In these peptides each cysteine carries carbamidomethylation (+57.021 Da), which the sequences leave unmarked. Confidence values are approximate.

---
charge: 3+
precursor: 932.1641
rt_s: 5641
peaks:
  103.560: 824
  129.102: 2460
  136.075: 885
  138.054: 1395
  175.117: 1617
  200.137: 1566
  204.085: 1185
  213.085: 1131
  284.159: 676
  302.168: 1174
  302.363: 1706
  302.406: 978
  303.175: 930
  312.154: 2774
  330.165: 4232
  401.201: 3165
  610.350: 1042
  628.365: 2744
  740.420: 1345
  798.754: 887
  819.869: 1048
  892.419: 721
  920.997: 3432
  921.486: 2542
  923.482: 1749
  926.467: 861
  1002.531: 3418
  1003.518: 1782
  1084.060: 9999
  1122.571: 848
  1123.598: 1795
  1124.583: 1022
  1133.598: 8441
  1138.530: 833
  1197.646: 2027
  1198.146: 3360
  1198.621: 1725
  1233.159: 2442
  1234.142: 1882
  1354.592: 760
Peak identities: 175.12 -> y1 +R, 921.00 -> y17++, 1002.53 -> y18++ +Y, 1084.06 -> y19++ +Y, 1133.60 -> y20++ +V, 1197.65 -> y21++ +K, 1233.16 -> y22++ +A, 330.17 -> b3 +(ac)-TSV, 401.20 -> b4 +A, 628.37 -> b6 +KV, 1124.58 -> y20-H2O++, 213.09 -> b2-H2O, 312.15 -> b3-H2O, 610.35 -> b6-H2O, 302.17 -> a3, 200.14 -> int. AK, 136.08 -> immonium Y, 921.49 -> y17++ M+1, 1198.15 -> y21++ M+1
Best candidate: (ac)-TSVAKVYYSQTTQTESRPLVAPGIR, strong, 90%
Chemical formula: C123H200N34O40
Error: +1.6 ppm
Intensity explained: 68%
Bonds covered: 7 of 24
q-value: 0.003

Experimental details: Species listed for the study: Mus musculus and Rattus norvegicus. Recorded for this sample: material: brain membrane fraction; treatment: none (input membranes); method: Q Exactive HF-X, HCD top25. Proteolysis: trypsin. Fragmentation method: HCD.